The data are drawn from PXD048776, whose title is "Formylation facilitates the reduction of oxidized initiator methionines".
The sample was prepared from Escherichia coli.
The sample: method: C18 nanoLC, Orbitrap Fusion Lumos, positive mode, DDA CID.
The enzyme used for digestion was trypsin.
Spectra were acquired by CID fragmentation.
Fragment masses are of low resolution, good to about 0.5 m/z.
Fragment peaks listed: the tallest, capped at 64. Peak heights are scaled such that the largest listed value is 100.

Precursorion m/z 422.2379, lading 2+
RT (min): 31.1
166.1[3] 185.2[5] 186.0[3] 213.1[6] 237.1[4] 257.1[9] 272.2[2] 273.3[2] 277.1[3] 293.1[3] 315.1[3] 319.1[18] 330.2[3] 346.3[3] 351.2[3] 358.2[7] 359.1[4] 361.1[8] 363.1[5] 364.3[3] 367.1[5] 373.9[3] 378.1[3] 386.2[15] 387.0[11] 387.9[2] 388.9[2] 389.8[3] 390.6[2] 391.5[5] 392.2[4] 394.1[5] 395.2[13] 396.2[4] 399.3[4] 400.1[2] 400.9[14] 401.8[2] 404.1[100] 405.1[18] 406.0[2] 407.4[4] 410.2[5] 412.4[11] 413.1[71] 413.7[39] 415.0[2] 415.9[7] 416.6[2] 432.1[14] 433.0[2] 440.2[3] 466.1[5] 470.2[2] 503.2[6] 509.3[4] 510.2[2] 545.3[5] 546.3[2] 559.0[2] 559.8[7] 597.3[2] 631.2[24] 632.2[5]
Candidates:
- QGLIAGER (confidence 95%)
Modifications: none | Chemical formula: C35H62N12O12 | Error: +0.3 ppm | Intensity explained: 22% | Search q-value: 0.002 | Measured neutral mass: 842.461 Da
Fragment annotation: 361.1 y3, 395.2 b4-17, 396.2 b4-17 M+1, 413.1 precursor-18^2, 432.1 y4, 433.0 y4 M+1, 545.3 y5, 546.3 y5 M+1